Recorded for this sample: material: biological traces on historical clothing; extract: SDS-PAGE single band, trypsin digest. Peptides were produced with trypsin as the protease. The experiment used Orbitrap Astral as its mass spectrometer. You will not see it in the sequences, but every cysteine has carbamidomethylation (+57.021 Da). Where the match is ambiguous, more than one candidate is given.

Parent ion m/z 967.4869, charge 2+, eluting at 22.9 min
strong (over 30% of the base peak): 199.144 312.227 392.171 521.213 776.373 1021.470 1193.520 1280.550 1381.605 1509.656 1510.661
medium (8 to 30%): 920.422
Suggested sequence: VVIIGATSGDTGSAAIEGCR - firm
Mods: only the fixed ones | Mass error: +0.9 ppm | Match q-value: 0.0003 | Precursor neutral mass: 1932.959 Da
Labelled peaks:
m/z 199.144: b2
m/z 312.227: b3
m/z 392.171: y3
m/z 521.213: y4
m/z 776.373: y7
m/z 920.422: y9
m/z 1021.470: y10
m/z 1193.520: y12
m/z 1280.550: y13
m/z 1381.605: y14
m/z 1509.656: y16
m/z 1510.661: y16 13C